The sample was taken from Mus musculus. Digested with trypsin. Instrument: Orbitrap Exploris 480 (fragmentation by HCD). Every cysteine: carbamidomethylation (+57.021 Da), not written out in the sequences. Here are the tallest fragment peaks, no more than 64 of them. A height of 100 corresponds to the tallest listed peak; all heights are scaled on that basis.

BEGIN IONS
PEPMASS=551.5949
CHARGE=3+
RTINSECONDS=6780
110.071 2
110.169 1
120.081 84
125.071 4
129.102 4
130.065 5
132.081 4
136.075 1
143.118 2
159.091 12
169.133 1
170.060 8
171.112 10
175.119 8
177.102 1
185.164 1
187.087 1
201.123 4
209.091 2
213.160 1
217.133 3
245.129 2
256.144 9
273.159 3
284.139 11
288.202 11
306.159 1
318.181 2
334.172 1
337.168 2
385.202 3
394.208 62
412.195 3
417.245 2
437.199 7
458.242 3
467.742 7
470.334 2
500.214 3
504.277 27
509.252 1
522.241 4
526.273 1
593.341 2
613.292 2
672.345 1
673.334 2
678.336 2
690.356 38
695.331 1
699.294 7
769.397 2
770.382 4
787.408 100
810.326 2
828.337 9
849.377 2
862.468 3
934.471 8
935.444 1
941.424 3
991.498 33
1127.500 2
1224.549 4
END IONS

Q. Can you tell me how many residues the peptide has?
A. Its length is 12 residues.

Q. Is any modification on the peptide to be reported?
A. No modifications to list.

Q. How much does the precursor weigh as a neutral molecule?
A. With 1.00728 as the proton mass, (m/z − 1.00728) × 3 = 1651.763 Da.

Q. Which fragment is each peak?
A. imm. F (120.08) | imm. W (159.09) | y1 (175.12) | y2 (306.16) | b3-17 (412.20) | y3 (437.20) | b4-17 (509.25) | b4 (526.27) | int. PWIEF (673.33) | b5-17 (695.33) | y5 (699.29) | y6-18 (810.33) | y6 (828.34) | y7 (941.42) | y8 (1127.50) | y9 (1224.55)

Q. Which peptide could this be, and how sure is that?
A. WNKPWIEFDMMR 0.99

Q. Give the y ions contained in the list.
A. y1, y2, y3, y5, y6, y7, y8 and y9.

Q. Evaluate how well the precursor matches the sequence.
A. By calculation the m/z is 551.5953, which means an error of -0.6 ppm.

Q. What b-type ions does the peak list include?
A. b4.

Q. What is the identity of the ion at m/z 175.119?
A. It is y1 at m/z 175.119: the last residue (R), charge 1+.